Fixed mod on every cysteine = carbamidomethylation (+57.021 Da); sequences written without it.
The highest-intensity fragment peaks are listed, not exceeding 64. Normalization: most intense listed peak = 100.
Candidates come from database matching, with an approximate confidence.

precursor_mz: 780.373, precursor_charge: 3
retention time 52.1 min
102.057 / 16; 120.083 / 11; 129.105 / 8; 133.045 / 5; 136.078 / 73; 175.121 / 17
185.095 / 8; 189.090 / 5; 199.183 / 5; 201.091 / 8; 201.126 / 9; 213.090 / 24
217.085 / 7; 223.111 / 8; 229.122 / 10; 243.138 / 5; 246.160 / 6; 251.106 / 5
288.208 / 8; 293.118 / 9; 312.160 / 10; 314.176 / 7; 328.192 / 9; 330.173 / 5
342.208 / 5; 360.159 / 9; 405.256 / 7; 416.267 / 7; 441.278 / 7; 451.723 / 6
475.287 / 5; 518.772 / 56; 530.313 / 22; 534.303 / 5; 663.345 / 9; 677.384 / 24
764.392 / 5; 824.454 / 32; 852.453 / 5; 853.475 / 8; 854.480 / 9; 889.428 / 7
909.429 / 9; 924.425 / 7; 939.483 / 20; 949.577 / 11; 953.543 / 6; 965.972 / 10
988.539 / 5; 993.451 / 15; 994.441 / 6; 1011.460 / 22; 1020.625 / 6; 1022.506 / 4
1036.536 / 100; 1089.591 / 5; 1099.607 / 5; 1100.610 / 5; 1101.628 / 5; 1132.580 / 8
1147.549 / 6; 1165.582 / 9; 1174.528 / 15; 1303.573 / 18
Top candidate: KYIEETCSYEPDFFNQIR - 99%
Formula: C105H151N25O34S | Matched intensity: 72% | Backbone bonds with an ion: 15 of 17 | Measured neutral mass: 2338.097 Da
What each peak is:
102.057 immonium E
120.083 immonium F
133.045 immonium C(cam)
136.078 immonium Y
175.121 y1
185.095 int. PD-CO
213.090 int. PD
223.111 int. SY-CO
243.138 int. IE
251.106 int. SY
288.208 y2
293.118 int. YE
360.159 int. PDF
405.256 b3
416.267 y3
518.772 y8^2+
530.313 y4
534.303 b4
663.345 b5
677.384 y5
764.392 b6
824.454 y6
924.425 b7
939.483 y7
993.451 b8-H2O
994.441 b8-NH3
1011.460 b8
1036.536 y8
1165.582 y9
1174.528 b9
1303.573 b10

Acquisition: Recorded for this sample: material: bacterial cells; medium: meat simulation medium; time: exponential growth phase. Digestion of the proteins employed trypsin. Peptides were fragmented with HCD and the spectra were recorded on Q Exactive HF-X.